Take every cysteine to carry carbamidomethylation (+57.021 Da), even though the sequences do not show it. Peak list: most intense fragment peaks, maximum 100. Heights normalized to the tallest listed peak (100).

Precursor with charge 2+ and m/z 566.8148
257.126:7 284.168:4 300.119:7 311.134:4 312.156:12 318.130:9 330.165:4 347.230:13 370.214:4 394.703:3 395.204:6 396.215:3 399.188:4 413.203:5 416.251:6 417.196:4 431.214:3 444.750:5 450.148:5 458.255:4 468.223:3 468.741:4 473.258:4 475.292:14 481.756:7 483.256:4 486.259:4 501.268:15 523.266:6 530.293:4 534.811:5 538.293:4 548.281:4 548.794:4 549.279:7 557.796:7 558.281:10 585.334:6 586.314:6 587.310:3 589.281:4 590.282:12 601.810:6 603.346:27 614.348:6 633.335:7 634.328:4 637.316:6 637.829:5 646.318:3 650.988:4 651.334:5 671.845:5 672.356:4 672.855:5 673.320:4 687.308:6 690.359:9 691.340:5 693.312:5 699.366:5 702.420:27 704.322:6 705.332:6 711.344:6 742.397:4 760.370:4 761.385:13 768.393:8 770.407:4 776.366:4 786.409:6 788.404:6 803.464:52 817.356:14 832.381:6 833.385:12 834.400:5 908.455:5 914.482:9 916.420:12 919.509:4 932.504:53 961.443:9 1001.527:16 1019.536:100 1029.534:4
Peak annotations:
m/z 257.126: internal QQ
m/z 300.119: internal SET-H2O
m/z 312.156: b3-H2O
m/z 318.130: internal SET
m/z 330.165: b3
m/z 347.230: y3
m/z 413.203: b4-H2O
m/z 417.196: internal SETV
m/z 431.214: b4
m/z 458.255: y4-NH3
m/z 475.292: y4
m/z 501.268: y9-H2O 2+
m/z 585.334: y5-H2O
m/z 586.314: y5-NH3
m/z 603.346: y5
m/z 702.420: y6
m/z 768.393: b7-H2O
m/z 786.409: b7
m/z 803.464: y7
m/z 914.482: y8-H2O
m/z 932.504: y8
m/z 1001.527: y9-H2O
m/z 1019.536: y9
Ranking:
1. ISETVQQISK (99%)
Precursor mass error: +1.3 ppm
Organism: Myxococcus xanthus
Measured neutral mass: 1131.615 Da

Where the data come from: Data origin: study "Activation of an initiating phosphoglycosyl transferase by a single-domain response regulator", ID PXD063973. The analysed material came from Myxococcus xanthus DK 1622. Recorded for this sample: strain: DK1622 background; material: cells. Enzyme used for proteolysis: trypsin. Setup: Orbitrap Exploris 480, HCD.